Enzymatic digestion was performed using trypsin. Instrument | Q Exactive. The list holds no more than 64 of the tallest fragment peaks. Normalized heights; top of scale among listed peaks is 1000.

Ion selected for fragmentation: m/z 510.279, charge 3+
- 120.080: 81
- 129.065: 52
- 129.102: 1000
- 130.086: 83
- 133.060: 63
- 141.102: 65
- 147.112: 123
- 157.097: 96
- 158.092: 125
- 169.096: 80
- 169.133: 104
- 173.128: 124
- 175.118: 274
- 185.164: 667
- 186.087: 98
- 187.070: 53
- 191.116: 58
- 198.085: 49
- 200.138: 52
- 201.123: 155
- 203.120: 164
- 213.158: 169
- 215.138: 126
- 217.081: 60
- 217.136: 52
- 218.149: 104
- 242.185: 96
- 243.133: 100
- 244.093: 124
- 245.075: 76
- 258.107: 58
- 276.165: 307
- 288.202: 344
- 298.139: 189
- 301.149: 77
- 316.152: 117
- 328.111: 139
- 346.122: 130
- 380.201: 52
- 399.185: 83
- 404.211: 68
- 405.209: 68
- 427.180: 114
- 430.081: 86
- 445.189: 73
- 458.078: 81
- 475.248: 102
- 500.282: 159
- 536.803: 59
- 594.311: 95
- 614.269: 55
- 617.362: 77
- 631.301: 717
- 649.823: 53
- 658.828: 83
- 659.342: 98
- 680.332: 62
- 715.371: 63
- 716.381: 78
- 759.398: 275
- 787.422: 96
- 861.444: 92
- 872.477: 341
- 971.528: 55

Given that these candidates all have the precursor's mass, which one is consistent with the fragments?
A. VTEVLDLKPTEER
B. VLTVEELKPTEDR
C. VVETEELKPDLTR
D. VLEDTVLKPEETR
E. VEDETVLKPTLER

D; VLEDTVLKPEETR.

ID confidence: 99%
Assigned peaks: y_1-NH3 158.092 | y_1 175.118 | a_2 185.164 | b_2 213.158 | y_2 276.165 | y_5^2 316.152 | int. EDT-H2O 328.111 | int. EDT 346.122 | y_6^2 380.201 | y_3 405.209 | int. EDTV 445.189 | y_9^2 536.803 | y_10^2 594.311 | y_5-NH3 614.269 | y_5 631.301 | y_11-H2O^2 649.823 | y_11^2 658.828 | y_12^2 715.371 | y_6 759.398 | y_7 872.477 | y_8 971.528